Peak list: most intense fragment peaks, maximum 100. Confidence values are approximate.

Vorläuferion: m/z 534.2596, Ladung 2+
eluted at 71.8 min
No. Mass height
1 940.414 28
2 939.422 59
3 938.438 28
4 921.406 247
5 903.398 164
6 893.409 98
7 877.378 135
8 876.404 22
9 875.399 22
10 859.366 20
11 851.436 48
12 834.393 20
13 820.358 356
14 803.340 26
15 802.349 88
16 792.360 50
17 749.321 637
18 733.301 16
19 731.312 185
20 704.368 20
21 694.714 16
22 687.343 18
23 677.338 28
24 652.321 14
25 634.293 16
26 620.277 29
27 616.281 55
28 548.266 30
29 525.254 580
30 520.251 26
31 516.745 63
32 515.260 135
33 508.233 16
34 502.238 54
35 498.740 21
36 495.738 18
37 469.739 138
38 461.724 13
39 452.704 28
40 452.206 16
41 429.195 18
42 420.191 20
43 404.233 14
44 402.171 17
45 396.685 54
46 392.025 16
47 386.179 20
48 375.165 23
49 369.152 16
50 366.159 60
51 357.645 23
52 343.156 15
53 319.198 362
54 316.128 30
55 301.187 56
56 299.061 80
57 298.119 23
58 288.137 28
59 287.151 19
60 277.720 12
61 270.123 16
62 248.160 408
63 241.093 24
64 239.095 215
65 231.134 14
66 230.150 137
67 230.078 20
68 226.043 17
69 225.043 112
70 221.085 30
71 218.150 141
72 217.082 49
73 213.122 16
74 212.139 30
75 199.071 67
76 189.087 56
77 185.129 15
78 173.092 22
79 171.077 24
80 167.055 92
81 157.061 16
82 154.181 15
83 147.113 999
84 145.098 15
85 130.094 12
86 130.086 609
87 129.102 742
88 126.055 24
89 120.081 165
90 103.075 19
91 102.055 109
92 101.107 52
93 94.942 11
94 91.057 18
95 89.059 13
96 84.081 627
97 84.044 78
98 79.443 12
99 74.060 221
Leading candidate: ESFRNDATK, probability 99%
Molecular formula: C44H70N14O17
Theoretical neutral mass: 1066.5043 Da
Intensity explained: 80%
Cleavages seen: 8 of 8
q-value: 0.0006
Protein match: Trigger factor (tig, P56420)
Organism: Helicobacter pylori
Residues the ladder does not order: none
Fragment ions:
74.060: imm(T)
84.044: imm(E-H2O)
84.081: imm(K-NH3)
101.107: imm(K)
102.055: a1
120.081: imm(F)
129.102: y1-H2O
130.086: y1-NH3
145.098: internal-AT-CO
147.113: y1
173.092: internal-AT
189.087: a2
199.071: b2-H2O
217.082: b2
230.078: internal-ND
230.150: y2-H2O
231.134: y2-NH3
248.160: y2
301.187: y3-H2O
319.198: y3
366.159: b6-H2O 2+
375.165: b6 2+
386.179: internal-RND
402.171: b7-NH3 2+
452.206: b8-H2O 2+
469.739: y8 2+
502.238: b4-H2O
520.251: b4
525.254: parent-H2O 2+
548.266: y5
616.281: b5-H2O
634.293: b5
687.343: y6-NH3
704.368: y6
731.312: b6-H2O
749.321: b6
792.360: a7
802.349: b7-H2O
820.358: b7
851.436: y7
893.409: a8
903.398: b8-H2O
921.406: b8

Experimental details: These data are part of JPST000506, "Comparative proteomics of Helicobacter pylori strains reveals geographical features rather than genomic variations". Sample conditions: organism: Helicobacter pylori. Proteins were cut into peptides with trypsin.